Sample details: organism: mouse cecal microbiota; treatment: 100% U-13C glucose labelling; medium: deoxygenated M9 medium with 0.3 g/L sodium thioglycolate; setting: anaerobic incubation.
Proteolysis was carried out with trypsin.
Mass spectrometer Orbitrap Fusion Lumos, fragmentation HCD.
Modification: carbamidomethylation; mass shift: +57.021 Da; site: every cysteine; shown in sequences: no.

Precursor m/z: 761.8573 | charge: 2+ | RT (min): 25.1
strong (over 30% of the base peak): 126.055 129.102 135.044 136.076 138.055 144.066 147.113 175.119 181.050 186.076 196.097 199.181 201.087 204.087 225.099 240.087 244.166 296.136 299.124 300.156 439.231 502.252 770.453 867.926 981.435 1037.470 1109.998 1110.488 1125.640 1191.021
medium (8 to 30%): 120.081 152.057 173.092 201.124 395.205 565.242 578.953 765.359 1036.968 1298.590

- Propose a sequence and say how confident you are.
  EAVIESESLGEM[Oxidation]GR - 99%

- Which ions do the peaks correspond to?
  173.092	a2
175.119	y1
201.087	b2
300.156	b3
565.242	y5
765.359	y7
981.435	y9
Probably co-isolated: SHAVANGIPVVSVNR [z=2] - b2 225.099, b3 296.136, b4 395.205, y7 770.453, y11 1125.640